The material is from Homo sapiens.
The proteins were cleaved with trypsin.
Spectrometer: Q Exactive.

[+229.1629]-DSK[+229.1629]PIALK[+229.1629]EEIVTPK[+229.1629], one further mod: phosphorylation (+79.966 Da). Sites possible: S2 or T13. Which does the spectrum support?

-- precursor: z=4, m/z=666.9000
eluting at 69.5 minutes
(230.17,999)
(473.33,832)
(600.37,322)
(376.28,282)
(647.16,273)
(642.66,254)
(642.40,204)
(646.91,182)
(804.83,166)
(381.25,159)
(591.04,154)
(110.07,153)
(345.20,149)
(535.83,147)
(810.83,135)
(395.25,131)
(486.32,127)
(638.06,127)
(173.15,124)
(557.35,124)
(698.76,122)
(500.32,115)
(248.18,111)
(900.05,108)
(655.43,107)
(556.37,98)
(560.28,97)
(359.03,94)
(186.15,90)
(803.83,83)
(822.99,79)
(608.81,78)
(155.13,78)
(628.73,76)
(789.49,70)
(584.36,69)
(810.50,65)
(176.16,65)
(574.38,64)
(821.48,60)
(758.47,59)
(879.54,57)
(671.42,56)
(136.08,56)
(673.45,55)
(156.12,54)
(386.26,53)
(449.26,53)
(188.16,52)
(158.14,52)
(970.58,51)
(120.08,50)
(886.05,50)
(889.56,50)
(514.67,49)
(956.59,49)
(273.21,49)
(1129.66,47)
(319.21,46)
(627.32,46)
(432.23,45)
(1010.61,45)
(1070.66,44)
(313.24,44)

The modification is on T13: [+229.1629]-DSK[+229.1629]PIALK[+229.1629]EEIVT[+79.9663]PK[+229.1629]. Checked against b3++ at 395.25, b6++ at 535.83 and b10+++ at 600.37: T13 fits, no fit for S2.

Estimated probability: 99%
Peaks accounted for:
230.17 → whole tag
345.20 → b1
376.28 → y1
395.25 → b3++
432.23 → b2
473.33 → y2
500.32 → b5++
535.83 → b6++
556.37 → y3-H3PO4
557.35 → b9+++
600.37 → b10+++
638.06 → b11+++
642.40 → prec-H3PO4++++
642.66 → prec-H3PO4++++ 13C
655.43 → y4-H3PO4
789.49 → b3
889.56 → y12-H3PO4++
900.05 → b10++
956.59 → b11++
1070.66 → b6